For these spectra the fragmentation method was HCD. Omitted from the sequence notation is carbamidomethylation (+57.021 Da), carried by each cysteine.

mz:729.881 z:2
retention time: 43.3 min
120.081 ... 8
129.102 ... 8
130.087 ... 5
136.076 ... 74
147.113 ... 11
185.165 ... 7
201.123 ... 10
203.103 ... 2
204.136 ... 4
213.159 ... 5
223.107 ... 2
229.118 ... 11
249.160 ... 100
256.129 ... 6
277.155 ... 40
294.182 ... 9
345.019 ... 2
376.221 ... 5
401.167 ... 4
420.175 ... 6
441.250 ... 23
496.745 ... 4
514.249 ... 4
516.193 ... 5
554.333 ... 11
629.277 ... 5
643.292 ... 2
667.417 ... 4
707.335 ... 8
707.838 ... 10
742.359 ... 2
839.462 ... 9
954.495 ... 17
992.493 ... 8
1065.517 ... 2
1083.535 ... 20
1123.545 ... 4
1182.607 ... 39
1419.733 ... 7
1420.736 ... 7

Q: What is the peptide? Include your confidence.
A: YIVEDGDIIFFK
Confidence: 99%

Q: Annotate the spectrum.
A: imm F at 120.081, y1-H2O at 129.102, y1-NH3 at 130.087, imm Y at 136.076, y1 at 147.113, int(IV-CO) at 185.165, int(VE-CO) at 201.123, int(IV) at 213.159, int(VE) at 229.118, a2 at 249.160, b2 at 277.155, y2 at 294.182, b3 at 376.221, int(VEDG) at 401.167, y3 at 441.250, y4 at 554.333, y5 at 667.417, y7 at 839.462, y8 at 954.495, y9-H2O at 1065.517, y9 at 1083.535, y10 at 1182.607